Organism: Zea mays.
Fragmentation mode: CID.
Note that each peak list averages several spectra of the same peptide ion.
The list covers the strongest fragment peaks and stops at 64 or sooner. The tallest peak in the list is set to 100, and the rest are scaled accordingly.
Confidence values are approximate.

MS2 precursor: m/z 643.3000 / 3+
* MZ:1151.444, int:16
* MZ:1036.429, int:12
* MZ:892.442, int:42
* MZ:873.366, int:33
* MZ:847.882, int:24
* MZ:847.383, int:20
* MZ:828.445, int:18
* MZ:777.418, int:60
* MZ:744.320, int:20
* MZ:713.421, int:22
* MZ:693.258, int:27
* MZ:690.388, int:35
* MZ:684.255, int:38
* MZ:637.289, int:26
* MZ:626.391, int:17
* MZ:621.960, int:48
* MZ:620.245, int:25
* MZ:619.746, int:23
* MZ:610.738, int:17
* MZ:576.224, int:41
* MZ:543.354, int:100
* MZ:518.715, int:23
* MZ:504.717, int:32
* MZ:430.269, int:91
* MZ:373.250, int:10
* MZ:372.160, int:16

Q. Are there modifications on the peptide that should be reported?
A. Yes, it carries oxidation on M11.

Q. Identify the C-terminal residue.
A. It is arginine (R).

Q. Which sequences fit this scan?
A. {"YAHKDEEYDSM[+15.9949]LGVVR": 0.99}

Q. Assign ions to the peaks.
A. 372.160 = b3; 373.250 = y3; 430.269 = y4; 518.715 = b8++; 543.354 = y5; 576.224 = b9++; 610.738 = b10-H2O++; 619.746 = b10++; 620.245 = b10++ M+1; 621.960 = p-CH4SO+++; 626.391 = y6-CH4SO; 637.289 = p-H2O+++; 684.255 = b11-H2O++; 690.388 = y6; 693.258 = b11++; 713.421 = y7-CH4SO; 744.320 = b6; 777.418 = y7; 828.445 = y8-CH4SO; 847.383 = y14++; 847.882 = y14++ M+1; 873.366 = b7; 892.442 = y8; 1036.429 = b8; 1151.444 = b9

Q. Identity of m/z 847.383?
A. Peak m/z 847.383 -> y14++: the last 14 residues (HKDEEYDSMLGVVR), charge 2+.

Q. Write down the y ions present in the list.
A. y3, y4, y5, y6, y7, y8 and y14.

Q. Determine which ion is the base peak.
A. m/z 543.354 corresponds to y5, i.e. the last 5 residues (LGVVR), charge 1+.